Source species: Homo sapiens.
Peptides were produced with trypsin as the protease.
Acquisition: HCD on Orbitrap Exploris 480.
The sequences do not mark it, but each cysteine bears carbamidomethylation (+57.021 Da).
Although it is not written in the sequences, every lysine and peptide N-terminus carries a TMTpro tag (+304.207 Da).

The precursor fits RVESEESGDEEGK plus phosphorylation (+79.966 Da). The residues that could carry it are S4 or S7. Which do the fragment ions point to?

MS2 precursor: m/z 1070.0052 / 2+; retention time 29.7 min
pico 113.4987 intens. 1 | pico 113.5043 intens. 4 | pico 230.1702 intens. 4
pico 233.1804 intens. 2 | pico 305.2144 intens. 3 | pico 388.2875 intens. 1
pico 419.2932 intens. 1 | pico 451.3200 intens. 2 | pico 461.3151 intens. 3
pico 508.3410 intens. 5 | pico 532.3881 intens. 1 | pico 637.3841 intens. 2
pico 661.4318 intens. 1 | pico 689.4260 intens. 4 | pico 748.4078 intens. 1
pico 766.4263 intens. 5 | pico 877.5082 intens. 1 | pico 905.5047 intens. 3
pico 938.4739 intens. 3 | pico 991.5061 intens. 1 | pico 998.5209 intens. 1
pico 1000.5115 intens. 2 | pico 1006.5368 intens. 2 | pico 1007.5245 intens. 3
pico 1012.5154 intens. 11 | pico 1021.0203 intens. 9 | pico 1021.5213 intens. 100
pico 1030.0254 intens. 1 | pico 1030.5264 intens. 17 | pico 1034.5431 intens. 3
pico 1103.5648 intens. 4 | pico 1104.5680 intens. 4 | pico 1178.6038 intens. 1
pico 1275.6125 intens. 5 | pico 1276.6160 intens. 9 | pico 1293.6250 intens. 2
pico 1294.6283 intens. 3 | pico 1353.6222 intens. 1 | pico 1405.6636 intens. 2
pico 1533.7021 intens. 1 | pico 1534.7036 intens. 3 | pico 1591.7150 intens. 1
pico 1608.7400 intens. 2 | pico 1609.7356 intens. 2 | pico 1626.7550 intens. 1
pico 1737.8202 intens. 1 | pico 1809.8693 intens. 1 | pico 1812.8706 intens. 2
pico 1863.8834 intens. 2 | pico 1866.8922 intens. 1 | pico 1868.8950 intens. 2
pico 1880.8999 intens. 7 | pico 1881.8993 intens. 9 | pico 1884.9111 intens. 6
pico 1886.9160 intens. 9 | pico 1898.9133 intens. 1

With the modification on S7 there is a fit to b5 at 905.5047 and b6 at 1034.5431; with it on S4 there is not. S7 is the modified position, so the peptide reads RVESEES[Phospho]GDEEGK.

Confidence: secure
Peak identities:
y1	451.3200
y2	508.3410
y3	637.3841
y4	766.4263
y6	938.4739
b1	461.3151
b3	689.4260
b5	905.5047
b6	1034.5431
b7-H3PO4	1103.5648
b9-H3PO4	1275.6125
b11-H3PO4	1533.7021
a2	532.3881
a3	661.4318
a5	877.5082
parent-H3PO4++	1021.0203
whole tag	305.2144
b7-H3PO4 13C	1104.5680